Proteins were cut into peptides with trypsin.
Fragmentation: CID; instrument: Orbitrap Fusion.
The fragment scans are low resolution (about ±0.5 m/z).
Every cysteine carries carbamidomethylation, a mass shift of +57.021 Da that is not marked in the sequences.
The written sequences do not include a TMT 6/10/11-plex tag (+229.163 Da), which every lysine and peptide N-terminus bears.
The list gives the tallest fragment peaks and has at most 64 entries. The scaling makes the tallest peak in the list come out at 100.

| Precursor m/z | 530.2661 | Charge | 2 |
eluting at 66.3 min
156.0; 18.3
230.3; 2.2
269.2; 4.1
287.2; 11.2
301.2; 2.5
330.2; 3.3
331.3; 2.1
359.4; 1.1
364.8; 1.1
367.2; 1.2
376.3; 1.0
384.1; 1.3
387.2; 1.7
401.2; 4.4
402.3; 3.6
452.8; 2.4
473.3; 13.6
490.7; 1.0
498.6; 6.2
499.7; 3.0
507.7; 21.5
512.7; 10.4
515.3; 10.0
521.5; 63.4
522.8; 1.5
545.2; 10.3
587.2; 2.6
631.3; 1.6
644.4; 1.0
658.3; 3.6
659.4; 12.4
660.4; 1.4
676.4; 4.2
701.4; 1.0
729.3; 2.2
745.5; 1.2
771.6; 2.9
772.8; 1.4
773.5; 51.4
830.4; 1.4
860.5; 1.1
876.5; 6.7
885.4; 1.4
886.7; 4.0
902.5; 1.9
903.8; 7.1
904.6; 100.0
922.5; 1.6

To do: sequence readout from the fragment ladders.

The precursor at m/z 530.2661 with charge 2+ has a neutral mass of 1058.518 Da.

y ions, from the C-terminus, starting at water plus a proton (19.018):
y1 156.0: +137.0 = H
y2 287.2: +131.2 = M
y3 401.2: +114.0 = N
y4 587.2: +186.0 = W
y5 658.3: +71.1 = A
y6 729.3: +71.0 = A
What remains between the final y ion and the whole peptide (MH+)? 330.2 = T with the terminal +229.16

b-ion ladder, read starting at the N-terminus, from a single proton (1.007):
b1 331.3: +330.3 = T with the terminal +229.16
b2 402.3: +71.0 = A
b3 473.3: +71.0 = A
b4 659.4: +186.1 = W
b5 773.5: +114.1 = N
b6 904.6: +131.1 = M
How far from the last b ion to MH+ minus water? 136.9 = H

TAAWNMH is the matched peptide, and its calculated mass is 1058.517 Da.

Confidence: 0.99
Fragment ions: 156.0 [y1] | 269.2 [y2-H2O] | 287.2 [y2] | 331.3 [b1] | 401.2 [y3] | 402.3 [b2] | 473.3 [b3] | 521.5 [precursor-H2O²⁺] | 587.2 [y4] | 658.3 [y5] | 659.4 [b4] | 660.4 [b4 M+1] | 729.3 [y6] | 773.5 [b5] | 876.5 [a6] | 904.6 [b6]